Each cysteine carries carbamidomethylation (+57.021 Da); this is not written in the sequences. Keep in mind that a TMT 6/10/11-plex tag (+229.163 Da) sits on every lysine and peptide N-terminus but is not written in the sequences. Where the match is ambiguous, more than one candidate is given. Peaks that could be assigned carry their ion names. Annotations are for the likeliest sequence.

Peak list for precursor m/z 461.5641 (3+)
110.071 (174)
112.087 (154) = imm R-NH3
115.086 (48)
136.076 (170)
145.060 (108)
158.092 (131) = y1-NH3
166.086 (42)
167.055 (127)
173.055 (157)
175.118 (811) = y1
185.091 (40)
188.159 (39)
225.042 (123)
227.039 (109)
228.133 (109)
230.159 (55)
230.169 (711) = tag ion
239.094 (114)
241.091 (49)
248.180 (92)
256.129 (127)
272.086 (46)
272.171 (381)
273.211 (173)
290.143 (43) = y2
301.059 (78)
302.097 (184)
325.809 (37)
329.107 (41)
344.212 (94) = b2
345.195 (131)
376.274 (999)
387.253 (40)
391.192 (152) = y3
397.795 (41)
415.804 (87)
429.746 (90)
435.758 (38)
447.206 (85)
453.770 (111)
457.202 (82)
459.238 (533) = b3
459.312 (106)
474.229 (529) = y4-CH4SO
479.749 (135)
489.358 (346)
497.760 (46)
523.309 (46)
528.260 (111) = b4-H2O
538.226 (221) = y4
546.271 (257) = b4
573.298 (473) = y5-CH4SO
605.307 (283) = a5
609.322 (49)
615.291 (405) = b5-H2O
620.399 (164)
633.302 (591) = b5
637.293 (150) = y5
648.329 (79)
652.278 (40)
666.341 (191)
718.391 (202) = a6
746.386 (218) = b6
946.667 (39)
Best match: GGDSSLVM[+15.9949]TDR
Probability correct: 99%
Modifications: oxidation on M8
Elemental formula: C52[13C]4H96N15[15N]O22S
Calculated monoisotopic mass: 1381.6710 Da
Error: -0.4 ppm
Explained intensity: 52%
Backbone bonds with an ion: 9 of 10
From protein: Flagellar associated protein (CHLRE_05g245701v5, A0A2K3DS96)
Location: 429-439
Residues the ladder does not order: G1-G2

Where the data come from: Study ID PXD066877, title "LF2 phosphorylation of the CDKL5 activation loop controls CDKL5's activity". Sample: Chlamydomonas reinhardtii. Experimental condition: method: TMT 6-plex, Q Exactive Plus. Proteolysis was carried out with trypsin. Ions fragmented via HCD.